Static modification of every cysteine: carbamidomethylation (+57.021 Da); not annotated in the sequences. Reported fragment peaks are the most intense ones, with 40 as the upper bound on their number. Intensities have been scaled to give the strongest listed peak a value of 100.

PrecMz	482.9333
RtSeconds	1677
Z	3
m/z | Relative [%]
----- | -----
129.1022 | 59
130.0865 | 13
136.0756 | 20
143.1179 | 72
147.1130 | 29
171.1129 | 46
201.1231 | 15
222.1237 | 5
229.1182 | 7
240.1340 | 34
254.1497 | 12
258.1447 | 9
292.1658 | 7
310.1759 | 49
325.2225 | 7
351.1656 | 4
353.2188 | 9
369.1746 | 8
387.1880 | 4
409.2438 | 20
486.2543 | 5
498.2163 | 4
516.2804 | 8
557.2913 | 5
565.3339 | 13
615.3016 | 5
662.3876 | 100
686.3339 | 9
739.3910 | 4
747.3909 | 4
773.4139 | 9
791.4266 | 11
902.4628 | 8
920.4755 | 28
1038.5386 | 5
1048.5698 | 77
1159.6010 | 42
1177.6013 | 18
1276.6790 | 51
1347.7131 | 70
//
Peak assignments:
- y1-H2O, 129.1022
- y1-NH3, 130.0865
- immonium Y, 136.0756
- a2, 143.1179
- y1, 147.1130
- b2, 171.1129
- VE-CO internal, 201.1231
- VE internal, 229.1182
- EK-H2O internal, 240.1340
- PGV internal, 254.1497
- EK internal, 258.1447
- y2-H2O, 292.1658
- y2, 310.1759
- PGVV internal, 353.2188
- EKE-H2O internal, 369.1746
- EKE internal, 387.1880
- y3, 409.2438
- VEKE internal, 486.2543
- PGVVY internal, 516.2804
- y5, 565.3339
- y6, 662.3876
- y7-H2O, 773.4139
- y7, 791.4266
- y8-H2O, 902.4628
- y8, 920.4755
- b10, 1038.5386
- y9, 1048.5698
- y10-H2O, 1159.6010
- y10, 1177.6013
- y11, 1276.6790
- y12, 1347.7131
Top hit: VAVEKEEPGVVYK (0.99)
PTMs: none; Molecular formula: C66H107N15O21; Calculated mass: 1445.7766 Da; Cleavages seen: 11 of 12; Source protein: V-type proton ATPase catalytic subunit A (vapA, Q76NM6); Protein's organism: Plasmodium falciparum; Neutral mass: 1445.778 Da

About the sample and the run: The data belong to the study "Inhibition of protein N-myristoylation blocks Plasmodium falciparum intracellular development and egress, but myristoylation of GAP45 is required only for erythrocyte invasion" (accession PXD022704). Organism(s): Plasmodium falciparum 3D7. Sample conditions: strain: 3D7; material: schizont-stage parasites (saponin-lysed infected erythrocytes); treatment: vehicle (DMSO); time: 11 hours labelling, 34 to 45 hours post-invasion; medium: RPMI 1640 with Albumax II; extract: YnMyr-labelled proteins, neutravidin enriched. enzyme=trypsin. Acquired on Q Exactive.